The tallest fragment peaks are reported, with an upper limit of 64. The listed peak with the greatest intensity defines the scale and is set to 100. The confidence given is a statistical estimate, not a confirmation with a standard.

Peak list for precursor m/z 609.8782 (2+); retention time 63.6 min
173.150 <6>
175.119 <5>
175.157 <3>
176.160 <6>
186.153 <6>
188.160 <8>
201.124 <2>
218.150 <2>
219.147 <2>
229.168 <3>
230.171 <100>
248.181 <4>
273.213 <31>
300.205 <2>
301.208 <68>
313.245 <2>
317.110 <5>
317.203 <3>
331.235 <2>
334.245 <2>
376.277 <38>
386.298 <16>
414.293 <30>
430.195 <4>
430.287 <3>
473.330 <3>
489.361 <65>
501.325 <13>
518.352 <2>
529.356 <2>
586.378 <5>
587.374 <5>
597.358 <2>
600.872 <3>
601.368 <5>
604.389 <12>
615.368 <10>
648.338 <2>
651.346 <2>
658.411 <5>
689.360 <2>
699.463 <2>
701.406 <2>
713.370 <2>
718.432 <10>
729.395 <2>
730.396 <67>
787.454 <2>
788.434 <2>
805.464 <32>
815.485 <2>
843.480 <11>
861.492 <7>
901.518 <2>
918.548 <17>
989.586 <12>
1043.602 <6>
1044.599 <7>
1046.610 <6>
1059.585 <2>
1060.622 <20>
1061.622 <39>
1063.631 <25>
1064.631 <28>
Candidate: (tmt)-AISNDLK(tmt) (confidence 95%); else (tmt)-ALSNDIK(tmt) (confidence 5%)
These differ only by I and L, which have the same mass.
Chemical formula: C48[13C]8H97N11[15N]2O16 | Theoretical neutral mass: 1217.7385 Da | Mass error: +2.7 ppm | Bond coverage: 6 of 6 | Precursor neutral mass: 1217.742 Da | Order not fixed by the main ion series: none
Annotated peaks, assuming the first: 230.171 whole tag, 301.208 b(1), 730.396 b(5), 489.361 y(2), 376.277 y(1), 805.464 y(5), 273.213 a(1), 414.293 b(2), 918.548 y(6), 386.298 a(2), 501.325 b(3), 604.389 y(3), 843.480 b(6), 718.432 y(4), 615.368 b(4), 586.378 y(3)-H2O, 601.368 precursor-NH3 2+, 317.110 int(SND), 587.374 a(4), 430.195 int(ISND), 600.872 precursor-H2O 2+, 473.330 a(3), 713.370 b(5)-NH3, 815.485 a(6), 788.434 y(5)-NH3, 701.406 y(4)-NH3, 901.518 y(6)-NH3, 787.454 y(5)-H2O, 597.358 b(4)-H2O, 201.124 int(IS)

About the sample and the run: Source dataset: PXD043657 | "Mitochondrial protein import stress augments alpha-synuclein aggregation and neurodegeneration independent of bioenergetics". Material from Mus musculus was analysed. Sample details: material: spinal cord, Triton X-100 insoluble fraction; extract: 0.5% Triton X-100 insoluble fraction. The enzyme used for digestion was trypsin. Analysis was carried out on Orbitrap Fusion Lumos.